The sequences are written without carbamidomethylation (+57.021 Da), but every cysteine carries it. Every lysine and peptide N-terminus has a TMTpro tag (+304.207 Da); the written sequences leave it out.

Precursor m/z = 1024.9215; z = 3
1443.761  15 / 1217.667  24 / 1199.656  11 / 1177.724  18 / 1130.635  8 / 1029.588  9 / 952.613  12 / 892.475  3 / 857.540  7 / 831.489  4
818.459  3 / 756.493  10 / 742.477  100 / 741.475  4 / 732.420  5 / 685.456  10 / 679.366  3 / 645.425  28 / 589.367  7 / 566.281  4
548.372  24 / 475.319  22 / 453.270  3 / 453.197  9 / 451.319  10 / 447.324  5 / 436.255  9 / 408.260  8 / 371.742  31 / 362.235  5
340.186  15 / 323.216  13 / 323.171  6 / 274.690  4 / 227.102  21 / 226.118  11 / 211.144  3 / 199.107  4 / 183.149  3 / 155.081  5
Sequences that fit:
1. GIPLATGDTSPEPELLPGAPLPPPK | 0.99
Mods: only the fixed ones | Calculated monoisotopic mass: 3071.7404 Da | Precursor error: +0.7 ppm | Matched intensity: 95% | Bond coverage: 15 of 24 | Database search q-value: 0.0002 | Protein match: Eukaryotic translation initiation factor 3 subunit G (EIF3G, O75821) | Residues: 33-57 | Observed mass: 3071.743 Da
Identified fragments:
y1 +K 451.319
y2 +P 548.372
y2²⁺ 274.690
y3 +P 645.425
y3²⁺ 323.216
y4 +P 742.477
y4²⁺ 371.742
y6 +PL 952.613
y9 +PGA 1177.724
y9²⁺ 589.367
b1 +G 362.235
b2 +I 475.319
b4 +PL 685.456
b5 +A 756.493
b6 +T 857.540
b8 +GD 1029.588
b9 +T 1130.635
b10 +S 1217.667
b12 +PE 1443.761
b10-H2O 1199.656
a2 447.324
internal PG 155.081
internal IP-CO 183.149
internal PE-CO 199.107
internal IP 211.144
internal PGA 226.118
internal PE 227.102
internal PGAP 323.171
internal PEL 340.186
internal PGAPL 436.255
internal PEPE 453.197
internal PELL 453.270
internal PEPEL 566.281
internal PEPELL 679.366

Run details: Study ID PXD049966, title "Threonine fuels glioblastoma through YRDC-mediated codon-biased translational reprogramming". The sample was obtained from Homo sapiens. Recorded for this sample: strain: GSC456; material: glioblastoma stem cells; health: glioblastoma; fraction: 04. The protease here was trypsin. Setup: Orbitrap Fusion Lumos, HCD.